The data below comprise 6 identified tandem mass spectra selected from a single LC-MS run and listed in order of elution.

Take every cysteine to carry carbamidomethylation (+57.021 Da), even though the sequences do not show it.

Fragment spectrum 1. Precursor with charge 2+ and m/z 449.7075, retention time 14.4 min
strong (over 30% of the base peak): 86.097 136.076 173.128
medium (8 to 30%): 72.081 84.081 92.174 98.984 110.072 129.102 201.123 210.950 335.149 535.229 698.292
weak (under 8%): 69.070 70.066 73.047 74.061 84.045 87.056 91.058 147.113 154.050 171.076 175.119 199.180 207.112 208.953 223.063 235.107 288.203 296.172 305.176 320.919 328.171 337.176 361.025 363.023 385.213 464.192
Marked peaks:
- 175.119: y(1)
- 335.149: y(2)
- 464.192: y(3)
- 535.229: y(4)
- 698.292: y(5)
- 201.123: b(2)
- 173.128: a(2)
- 207.112: YA-CO internal
- 235.107: YA internal
- 84.045: immonium E-H2O
- 86.097: immonium L/I
- 136.076: immonium Y
Peptide: SLYAECR, probability 99%
Modifications: only the fixed ones
Calculated monoisotopic mass: 897.4015 Da
Precursor mass error: -1.1 ppm
Explained intensity: 61%
Backbone bonds with an ion: 5 of 6
Organism: Aliivibrio salmonicida
Residues the ladder does not order: S1-L2

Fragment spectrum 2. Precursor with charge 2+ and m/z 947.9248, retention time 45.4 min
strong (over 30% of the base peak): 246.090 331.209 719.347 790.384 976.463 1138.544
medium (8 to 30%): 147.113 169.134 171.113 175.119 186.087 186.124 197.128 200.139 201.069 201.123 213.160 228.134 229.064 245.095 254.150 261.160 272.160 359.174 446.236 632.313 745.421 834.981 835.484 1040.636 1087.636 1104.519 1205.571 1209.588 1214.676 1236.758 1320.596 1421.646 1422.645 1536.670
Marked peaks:
- 175.119: y(1)
- 331.209: y(3)
- 446.236: y(4)
- 632.313: y(5)
- 719.347: y(6)
- 790.384: y(7)
- 976.463: y(8)
- 1104.519: y(9)
- 1205.571: y(10)
- 1320.596: y(11)
- 1421.646: y(12)
- 1536.670: y(13)
- 246.090: b(2)
- 359.174: b(3)
- 229.064: b(2)-NH3
- 200.139: NI-CO internal
- 228.134: NI internal
- 1422.645: y(12) iso1
Peptide: MNIDTDTQWASWDGVR, probability 99%
Modifications: none
Calculated monoisotopic mass: 1893.8316 Da
Precursor mass error: +1.8 ppm
Explained intensity: 57%
Backbone bonds with an ion: 13 of 15
Organism: Aliivibrio salmonicida
Residues the ladder does not order: M1-N2, G14-V15

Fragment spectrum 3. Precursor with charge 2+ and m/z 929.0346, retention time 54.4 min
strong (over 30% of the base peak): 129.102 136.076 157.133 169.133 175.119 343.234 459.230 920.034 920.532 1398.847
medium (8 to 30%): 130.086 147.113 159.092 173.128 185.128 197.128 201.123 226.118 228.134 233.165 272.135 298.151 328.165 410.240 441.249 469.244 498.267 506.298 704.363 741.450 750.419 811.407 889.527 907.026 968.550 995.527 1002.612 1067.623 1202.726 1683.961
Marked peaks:
- 175.119: y(1)
- 889.527: y(7)
- 1002.612: y(8)
- 1202.726: y(10)
- 1398.847: y(12)
- 459.230: b(5)
- 968.550: b(10)
- 1067.623: b(11)
- 272.135: y(2)-NH3
- 920.034: prec-H2O(2+)
- 920.532: prec-NH3(2+)
Peptide: GSTGRPVSLLVQFLLNR, probability 90%
Modifications: none
Calculated monoisotopic mass: 1856.0632 Da
Precursor mass error: -4.6 ppm
Explained intensity: 40%
Backbone bonds with an ion: 6 of 16
Organism: Aliivibrio salmonicida
Residues the ladder does not order: G1-R5, P6-V7, S8-L9, Q12-N16

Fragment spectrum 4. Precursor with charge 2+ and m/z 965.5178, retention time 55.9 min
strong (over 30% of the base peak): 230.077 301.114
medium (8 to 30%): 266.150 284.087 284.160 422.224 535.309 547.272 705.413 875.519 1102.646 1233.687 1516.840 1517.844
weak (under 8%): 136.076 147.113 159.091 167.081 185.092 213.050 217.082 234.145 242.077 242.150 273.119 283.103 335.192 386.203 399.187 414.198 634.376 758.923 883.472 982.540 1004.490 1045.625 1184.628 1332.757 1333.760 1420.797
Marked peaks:
- 147.113: y(1)
- 234.145: y(2)
- 335.192: y(3)
- 422.224: y(4)
- 535.309: y(5)
- 634.376: y(6)
- 705.413: y(7)
- 875.519: y(9)
- 1045.625: y(11)
- 1102.646: y(12)
- 1233.687: y(13)
- 1332.757: y(14)
- 1516.840: y(16)
- 758.923: y(16)(2+)
- 230.077: b(2)
- 301.114: b(3)
- 414.198: b(4)
- 213.050: b(2)-NH3
- 283.103: b(3)-H2O
- 284.087: b(3)-NH3
- 273.119: a(3)
- 386.203: a(4)
- 167.081: PS-H2O internal
- 185.092: PS internal
- 242.150: GIA internal
- 266.150: PSV-H2O internal
- 284.160: PSV internal
- 1333.760: y(14) iso1
- 1517.844: y(16) iso1
Peptide: NDALPSVMGGLGIAVISTSK, probability 99%
Modifications: none
Calculated monoisotopic mass: 1929.0241 Da
Precursor mass error: -1.6 ppm
Explained intensity: 88%
Backbone bonds with an ion: 15 of 19
Organism: Aliivibrio salmonicida
Residues the ladder does not order: N1-D2, P5-S6, G10-L11, G12-I13

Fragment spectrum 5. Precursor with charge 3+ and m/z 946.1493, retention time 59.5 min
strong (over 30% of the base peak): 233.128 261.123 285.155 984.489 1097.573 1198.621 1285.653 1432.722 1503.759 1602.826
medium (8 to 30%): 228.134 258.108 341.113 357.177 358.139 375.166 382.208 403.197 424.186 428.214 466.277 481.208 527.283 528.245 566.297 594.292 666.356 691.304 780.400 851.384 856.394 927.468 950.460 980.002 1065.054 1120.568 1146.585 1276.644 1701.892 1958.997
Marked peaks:
- 466.277: y(3)
- 666.356: y(5)
- 780.400: y(6)
- 927.468: y(7)
- 984.489: y(8)
- 1097.573: y(9)
- 1198.621: y(10)
- 1285.653: y(11)
- 1432.722: y(12)
- 1503.759: y(13)
- 1602.826: y(14)
- 1701.892: y(15)
- 1958.997: y(18)
- 980.002: y(18)(2+)
- 1065.054: y(20)(2+)
- 1146.585: y(21)(2+)
- 1276.644: y(23)(2+)
- 285.155: b(3)
- 382.208: b(4)
- 528.245: b(5)-NH3
- 691.304: b(6)-NH3
- 228.134: LN internal
- 233.128: PY-CO internal
- 258.108: GAE internal
- 261.123: PY internal
- 357.177: GAEV internal
- 375.166: NPY internal
- 424.186: PYY internal
- 481.208: PYYG internal
- 594.292: PYYGL internal
Peptide: GLNPYYGLGAEVVAFSTIGFNAEYRK, probability 99%
Modifications: none
Calculated monoisotopic mass: 2835.4232 Da
Precursor mass error: +1.0 ppm
Explained intensity: 87%
Backbone bonds with an ion: 17 of 25
Organism: Aliivibrio salmonicida
Residues the ladder does not order: G1-N3, G7-L8, G9-E11, A22-E23, Y24-K26

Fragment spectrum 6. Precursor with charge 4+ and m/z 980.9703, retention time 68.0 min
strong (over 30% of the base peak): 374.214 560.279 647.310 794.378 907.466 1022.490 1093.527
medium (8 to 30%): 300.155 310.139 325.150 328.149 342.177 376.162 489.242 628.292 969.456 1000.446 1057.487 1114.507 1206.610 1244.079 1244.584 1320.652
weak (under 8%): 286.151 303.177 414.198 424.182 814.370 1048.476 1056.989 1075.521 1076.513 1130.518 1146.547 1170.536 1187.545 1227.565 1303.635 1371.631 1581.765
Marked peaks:
- 303.177: y(2)
- 374.214: y(3)
- 489.242: y(4)
- 560.279: y(5)
- 647.310: y(6)
- 794.378: y(7)
- 907.466: y(8)
- 1022.490: y(9)
- 1093.527: y(10)
- 1206.610: y(11)
- 1320.652: y(12)
- 1581.765: y(14)
- 342.177: b(3)
- 969.456: b(9)
- 1227.565: b(22)(2+)
- 286.151: y(2)-NH3
- 1075.521: y(10)-H2O
- 1303.635: y(12)-NH3
- 325.150: b(3)-NH3
- 300.155: ADL internal
- 310.139: PTE-H2O internal
- 328.149: PTE internal
- 376.162: NFN internal
- 414.198: NLAD internal
- 628.292: PTETQA internal
Peptide: NINPTETQAWADLTAHFETAQNFNLADLFSADAQR, probability 90%
Modifications: none
Calculated monoisotopic mass: 3919.8402 Da
Precursor mass error: +3.0 ppm
Explained intensity: 85%
Backbone bonds with an ion: 15 of 34
Organism: Aliivibrio salmonicida
Residues the ladder does not order: N1-N3, P4-A9, W10-Q21, Q34-R35

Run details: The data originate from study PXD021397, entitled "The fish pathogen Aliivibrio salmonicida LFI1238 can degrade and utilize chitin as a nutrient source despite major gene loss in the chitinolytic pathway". Sample from Aliivibrio salmonicida LFI1238. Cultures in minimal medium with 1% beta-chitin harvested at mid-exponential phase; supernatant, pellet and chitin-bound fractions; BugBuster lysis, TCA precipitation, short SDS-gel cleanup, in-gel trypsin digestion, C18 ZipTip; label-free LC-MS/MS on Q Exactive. Sample details: strain: LFI1238; medium: minimal medium with 1% beta-chitin as sole carbon source; time: mid-exponential phase. Digestion protease: trypsin. Spectra were acquired by HCD fragmentation; the instrument was Q Exactive.